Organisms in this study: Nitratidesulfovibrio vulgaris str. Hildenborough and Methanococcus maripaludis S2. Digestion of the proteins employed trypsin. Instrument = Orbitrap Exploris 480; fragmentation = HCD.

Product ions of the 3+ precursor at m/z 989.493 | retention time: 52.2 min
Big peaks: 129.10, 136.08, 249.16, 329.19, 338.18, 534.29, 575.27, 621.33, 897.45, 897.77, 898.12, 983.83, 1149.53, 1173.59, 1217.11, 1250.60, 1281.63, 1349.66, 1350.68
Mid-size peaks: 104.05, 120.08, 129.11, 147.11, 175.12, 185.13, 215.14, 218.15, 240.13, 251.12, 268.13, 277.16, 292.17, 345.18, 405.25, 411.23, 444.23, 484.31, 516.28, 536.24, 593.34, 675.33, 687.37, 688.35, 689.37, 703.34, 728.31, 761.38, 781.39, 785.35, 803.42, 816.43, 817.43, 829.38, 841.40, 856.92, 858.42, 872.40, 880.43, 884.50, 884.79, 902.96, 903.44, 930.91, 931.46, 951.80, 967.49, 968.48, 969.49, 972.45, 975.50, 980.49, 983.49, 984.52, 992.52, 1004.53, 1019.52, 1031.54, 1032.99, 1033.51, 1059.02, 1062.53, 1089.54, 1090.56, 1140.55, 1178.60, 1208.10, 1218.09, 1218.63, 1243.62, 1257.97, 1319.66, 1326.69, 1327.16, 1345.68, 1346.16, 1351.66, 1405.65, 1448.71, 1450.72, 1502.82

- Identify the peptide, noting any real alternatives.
  LYKESPALEMGADLVVTSMDKLMDGPR
Reliability: 99%
Close rivals: none

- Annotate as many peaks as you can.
  175.12 = y1 | 329.19 = y3 | 444.23 = y4 | 575.27 = y5 | 688.35 = y6 | 816.43 = y7 | 931.46 = y8 | 1149.53 = y10 | 1250.60 = y11 | 1349.66 = y12 | 675.33 = y12^2+ | 1448.71 = y13 | 781.39 = y14^2+ | 902.96 = y17^2+ | 968.48 = y18^2+ | 1032.99 = y19^2+ | 1089.54 = y20^2+ | 1173.59 = y22^2+ | 1217.11 = y23^2+ | 1281.63 = y24^2+ | 1345.68 = y25^2+ | 897.45 = y25^3+ | 951.80 = y26^3+ | 277.16 = b2 | 405.25 = b3 | 534.29 = b4 | 621.33 = b5 | 1031.54 = b9 | 516.28 = b9^2+ | 1405.65 = b13 | 703.34 = b13^2+ | 1319.66 = b24^2+ | 1208.10 = y23-H2O^2+ | 884.50 = b8-H2O | 249.16 = a2 | 983.49 = parent-H2O^3+ | 983.83 = parent-NH3^3+ | 185.13 = int AL | 292.17 = int YK | 345.18 = int KES | 411.23 = int PALE | 104.05 = immonium M | 129.11 = immonium R | 136.08 = immonium Y